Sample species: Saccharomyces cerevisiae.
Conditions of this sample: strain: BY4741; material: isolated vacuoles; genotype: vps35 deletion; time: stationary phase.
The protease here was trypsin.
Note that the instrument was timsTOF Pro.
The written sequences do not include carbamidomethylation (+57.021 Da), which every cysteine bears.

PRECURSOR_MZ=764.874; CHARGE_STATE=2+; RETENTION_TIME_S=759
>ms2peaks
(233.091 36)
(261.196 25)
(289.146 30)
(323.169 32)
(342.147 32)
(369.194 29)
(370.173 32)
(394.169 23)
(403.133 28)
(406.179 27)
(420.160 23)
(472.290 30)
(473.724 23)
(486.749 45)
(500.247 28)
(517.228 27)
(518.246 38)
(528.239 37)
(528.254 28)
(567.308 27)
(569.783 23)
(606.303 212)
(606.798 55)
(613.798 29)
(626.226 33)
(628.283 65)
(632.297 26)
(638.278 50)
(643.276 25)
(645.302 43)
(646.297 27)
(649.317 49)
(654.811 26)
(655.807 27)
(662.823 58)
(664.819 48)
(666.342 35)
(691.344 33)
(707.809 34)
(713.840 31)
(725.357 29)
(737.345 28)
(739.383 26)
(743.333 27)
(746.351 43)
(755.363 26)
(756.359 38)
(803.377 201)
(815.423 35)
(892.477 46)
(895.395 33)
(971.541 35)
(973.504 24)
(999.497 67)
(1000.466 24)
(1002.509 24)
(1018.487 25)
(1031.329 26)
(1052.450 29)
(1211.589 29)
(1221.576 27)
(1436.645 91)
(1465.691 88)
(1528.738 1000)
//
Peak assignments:
ion	m/z
y6	725.357
b5	528.239
y10-NH3²⁺	613.798
a5	500.247
precursor-NH3²⁺	756.359
precursor	1528.738
Candidate peptides:
1) DGIQNYLQGYTTR, probability 0.60
Neutral mass: 1527.733 Da